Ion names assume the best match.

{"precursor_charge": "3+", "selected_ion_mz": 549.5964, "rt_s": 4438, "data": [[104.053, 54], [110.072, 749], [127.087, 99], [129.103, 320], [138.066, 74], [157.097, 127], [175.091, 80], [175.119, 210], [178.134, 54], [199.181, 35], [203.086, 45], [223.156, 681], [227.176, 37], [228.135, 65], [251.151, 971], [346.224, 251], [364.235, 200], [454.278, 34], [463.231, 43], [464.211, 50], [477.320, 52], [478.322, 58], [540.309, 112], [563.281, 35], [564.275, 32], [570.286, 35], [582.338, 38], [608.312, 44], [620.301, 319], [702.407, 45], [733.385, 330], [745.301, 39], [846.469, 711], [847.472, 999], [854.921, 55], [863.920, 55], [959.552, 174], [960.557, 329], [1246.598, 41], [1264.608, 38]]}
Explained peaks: none
ID: no reliable match
Precursor neutral mass: 1645.767 Da
Some peaks fit a peptide that may have been co-isolated: HLLIGVSSDR, 2+, precursor 548.81. Ions: y(1) 175.119, b(2) 251.151, b(3) 364.235, y(4) 464.211, b(4) 477.320, y(5) 563.281, y(6) 620.301, y(7) 733.385, y(8) 846.469, y(9) 959.552

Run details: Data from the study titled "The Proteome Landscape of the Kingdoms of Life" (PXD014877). Digestion protease: trypsin. Acquired on Q Exactive with HCD.